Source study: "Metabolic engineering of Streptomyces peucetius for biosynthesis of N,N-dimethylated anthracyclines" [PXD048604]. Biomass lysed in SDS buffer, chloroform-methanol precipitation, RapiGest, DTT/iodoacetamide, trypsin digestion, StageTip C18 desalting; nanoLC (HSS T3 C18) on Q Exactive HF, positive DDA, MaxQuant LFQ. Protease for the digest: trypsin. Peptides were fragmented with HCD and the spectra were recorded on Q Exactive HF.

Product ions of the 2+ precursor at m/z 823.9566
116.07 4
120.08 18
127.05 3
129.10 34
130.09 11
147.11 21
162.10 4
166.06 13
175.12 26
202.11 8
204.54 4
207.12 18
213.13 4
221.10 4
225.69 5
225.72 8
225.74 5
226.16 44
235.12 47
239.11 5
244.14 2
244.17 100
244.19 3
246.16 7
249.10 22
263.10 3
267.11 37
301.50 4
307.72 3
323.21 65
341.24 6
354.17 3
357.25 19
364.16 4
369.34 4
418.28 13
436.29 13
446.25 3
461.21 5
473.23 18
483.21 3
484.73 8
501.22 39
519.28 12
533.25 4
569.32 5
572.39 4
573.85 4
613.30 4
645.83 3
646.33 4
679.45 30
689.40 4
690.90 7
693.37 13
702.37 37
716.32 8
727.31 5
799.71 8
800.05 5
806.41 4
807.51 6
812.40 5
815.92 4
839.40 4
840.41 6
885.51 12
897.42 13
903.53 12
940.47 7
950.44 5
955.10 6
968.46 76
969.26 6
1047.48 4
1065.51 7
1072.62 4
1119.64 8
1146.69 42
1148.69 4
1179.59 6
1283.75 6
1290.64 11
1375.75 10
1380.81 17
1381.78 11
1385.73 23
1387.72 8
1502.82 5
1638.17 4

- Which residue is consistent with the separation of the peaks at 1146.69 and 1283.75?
  They sit 137.06 apart, and that matches histidine (H) (residue mass 137.06).

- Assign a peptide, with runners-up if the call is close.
  (+42.01)-SHPHPELGAPPKLPK
Probability correct: 0.99
Other contenders: none in contention

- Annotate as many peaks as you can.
  147.11 = y1, 244.17 = y2, 357.25 = y3, 679.45 = y6, 807.51 = y8, 1146.69 = y11, 573.85 = y11 2+, 1283.75 = y12, 1380.81 = y13, 690.90 = y13 2+, 267.11 = b2, 364.16 = b3, 501.22 = b4, 727.31 = b6, 840.41 = b7, 897.42 = b8, 968.46 = b9, 484.73 = b9 2+, 1065.51 = b10, 533.25 = b10 2+, 1290.64 = b12, 645.83 = b12 2+, 702.37 = b13 2+, 129.10 = y1-H2O, 130.09 = y1-NH3, 226.16 = y2-H2O, 249.10 = b2-H2O, 483.21 = b4-H2O, 950.44 = b9-H2O, 1047.48 = b10-H2O, 1385.73 = b13-H2O, 693.37 = b13-H2O 2+, 239.11 = a2, 473.23 = a4, 812.40 = a7, 940.47 = a9, 207.12 = int(HP-CO), 235.12 = int(HP), 323.21 = int(PPK), 436.29 = int(PPKL), 461.21 = int(PHPE), 646.33 = b12 2+ isotope

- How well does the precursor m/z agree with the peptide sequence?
  The calculated m/z comes out at 823.9543, for an error of +2.8 ppm.

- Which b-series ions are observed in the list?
  b2, b3, b4, b6, b7, b8, b9, b10, b12 and b13.